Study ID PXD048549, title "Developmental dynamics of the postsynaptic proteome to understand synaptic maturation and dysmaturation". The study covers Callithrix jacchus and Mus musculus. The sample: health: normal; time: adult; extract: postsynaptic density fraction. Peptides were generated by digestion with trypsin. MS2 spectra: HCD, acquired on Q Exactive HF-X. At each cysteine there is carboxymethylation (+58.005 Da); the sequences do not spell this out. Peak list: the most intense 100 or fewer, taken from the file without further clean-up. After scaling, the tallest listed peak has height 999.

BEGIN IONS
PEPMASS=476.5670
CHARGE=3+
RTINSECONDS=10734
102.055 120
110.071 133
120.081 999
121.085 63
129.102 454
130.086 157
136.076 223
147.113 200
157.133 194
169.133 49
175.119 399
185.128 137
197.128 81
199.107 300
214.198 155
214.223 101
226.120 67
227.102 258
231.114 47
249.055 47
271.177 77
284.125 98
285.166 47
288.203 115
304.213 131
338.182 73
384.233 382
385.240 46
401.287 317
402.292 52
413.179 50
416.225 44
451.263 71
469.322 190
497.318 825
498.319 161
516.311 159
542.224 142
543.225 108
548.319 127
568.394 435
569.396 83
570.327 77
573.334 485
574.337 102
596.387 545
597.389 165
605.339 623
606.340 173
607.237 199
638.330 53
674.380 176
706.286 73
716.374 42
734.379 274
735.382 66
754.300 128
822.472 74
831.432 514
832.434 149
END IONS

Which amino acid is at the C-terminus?
Arginine (R)

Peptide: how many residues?
Number of residues: 12.

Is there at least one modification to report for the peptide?
Modifications to report: none.

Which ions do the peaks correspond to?
m/z 175.119: y_1
m/z 288.203: y_2
m/z 401.287: y_3
m/z 516.311: y_4
m/z 573.334: y_5
m/z 674.380: y_6
m/z 607.237: b_5
m/z 754.300: b_6
m/z 271.177: y_2-17
m/z 102.055: imm(E)
m/z 120.081: imm(F)
m/z 121.085: imm(F) isotope
m/z 402.292: y_3 isotope
m/z 574.337: y_5 isotope

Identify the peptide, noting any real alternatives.
KTSCEFTGDILR
Conf.: 99%

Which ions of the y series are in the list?
y1, y2, y3, y4, y5 and y6.

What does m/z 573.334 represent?
The peak at m/z 573.334 is y_5: the last 5 residues (GDILR), charge 1+.

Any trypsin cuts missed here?
No cut occurred after K1, so the count is 1.

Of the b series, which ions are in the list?
b5 and b6.